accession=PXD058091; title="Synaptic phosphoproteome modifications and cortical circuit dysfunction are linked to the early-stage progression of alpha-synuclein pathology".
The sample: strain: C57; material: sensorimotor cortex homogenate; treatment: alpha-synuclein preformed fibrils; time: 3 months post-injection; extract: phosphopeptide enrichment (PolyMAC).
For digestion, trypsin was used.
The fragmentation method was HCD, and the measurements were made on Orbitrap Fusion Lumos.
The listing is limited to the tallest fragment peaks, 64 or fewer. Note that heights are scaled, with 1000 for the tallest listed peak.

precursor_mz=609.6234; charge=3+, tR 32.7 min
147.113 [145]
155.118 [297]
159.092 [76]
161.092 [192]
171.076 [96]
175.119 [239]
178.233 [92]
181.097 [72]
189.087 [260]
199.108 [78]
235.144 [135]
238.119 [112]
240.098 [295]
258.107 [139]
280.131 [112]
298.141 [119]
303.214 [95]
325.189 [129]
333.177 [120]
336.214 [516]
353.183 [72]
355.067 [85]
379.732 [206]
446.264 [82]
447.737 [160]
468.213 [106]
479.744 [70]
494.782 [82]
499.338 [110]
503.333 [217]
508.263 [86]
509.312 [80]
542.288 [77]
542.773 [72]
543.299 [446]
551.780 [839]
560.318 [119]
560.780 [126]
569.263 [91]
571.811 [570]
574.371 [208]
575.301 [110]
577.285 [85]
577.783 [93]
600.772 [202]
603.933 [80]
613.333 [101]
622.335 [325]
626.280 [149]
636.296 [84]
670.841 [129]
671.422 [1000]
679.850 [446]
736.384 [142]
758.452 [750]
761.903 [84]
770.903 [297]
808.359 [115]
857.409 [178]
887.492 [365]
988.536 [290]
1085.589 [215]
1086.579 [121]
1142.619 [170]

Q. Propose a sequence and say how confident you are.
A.
* STS[Phospho]IDTGPTESPASLKR, good, 95%

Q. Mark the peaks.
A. 161.092 a2; 171.076 b2-H2O; 175.119 y1; 181.097 PT-H2O internal; 189.087 b2; 199.108 PT internal; 258.107 b3-H3PO4; 303.214 y2; 336.214 y6(2+); 379.732 y7(2+); 494.782 y9(2+); 503.333 y4; 543.299 y10(2+); 571.811 y11(2+); 574.371 y5; 613.333 y12-H2O(2+); 622.335 y12(2+); 670.841 y13-H2O(2+); 671.422 y6; 679.850 y13(2+); 736.384 y14(2+); 758.452 y7; 770.903 y15-H3PO4(2+); 887.492 y8; 988.536 y9; 1085.589 y10; 1142.619 y11

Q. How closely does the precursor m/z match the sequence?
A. The calculated m/z equals 609.6226; accordingly, the error equals +1.4 ppm.

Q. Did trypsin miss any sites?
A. 1 in total, after K16.

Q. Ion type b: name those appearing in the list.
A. b2.

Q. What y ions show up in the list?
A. y1, y2, y4, y5, y6, y7, y8, y9, y10, y11, y12, y13 and y14.